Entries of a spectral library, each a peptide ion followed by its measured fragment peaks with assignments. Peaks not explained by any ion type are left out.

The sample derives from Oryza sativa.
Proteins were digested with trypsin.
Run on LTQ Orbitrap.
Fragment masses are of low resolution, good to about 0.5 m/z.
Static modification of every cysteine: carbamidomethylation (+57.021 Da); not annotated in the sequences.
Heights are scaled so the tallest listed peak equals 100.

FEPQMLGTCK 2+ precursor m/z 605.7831
249.1 5 a2
277.1 9 b2
465.3 6 y4
467.7 100 y8²⁺
596.8 6 precursor-H2O²⁺
746.2 8 b6
904.3 1 b8
934.3 35 y8
Confidence in the match: almost certain, 99%

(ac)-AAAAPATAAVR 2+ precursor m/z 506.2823
175.2 3 y1
185.0 2 b2
256.1 19 b3
274.2 2 y2
327.0 32 b4
345.4 2 y3
416.4 3 y4
497.5 9 precursor-H2O²⁺
517.3 2 y5
685.5 100 y7
756.5 14 y8
827.6 3 y9
Confidence in the match: almost certain, 99%

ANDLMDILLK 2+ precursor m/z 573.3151
186.2 5 b2
260.3 7 y2
283.1 3 b3-H2O
301.2 29 b3
373.3 16 y3
386.1 9 a4
396.2 3 b4-H2O
397.1 17 b4-NH3
414.1 18 b4
469.2 4 y4-NH3
486.4 11 y4
528.1 10 b5-NH3
545.1 11 b5
564.5 11 precursor-H2O²⁺
601.5 29 y5
660.1 7 b6
732.4 100 y6
773.4 7 b7
845.5 38 y7
886.4 13 b8
960.4 52 y8
981.4 8 b9-H2O
982.4 15 b9-NH3
999.3 21 b9
Confidence in the match: almost certain, 99%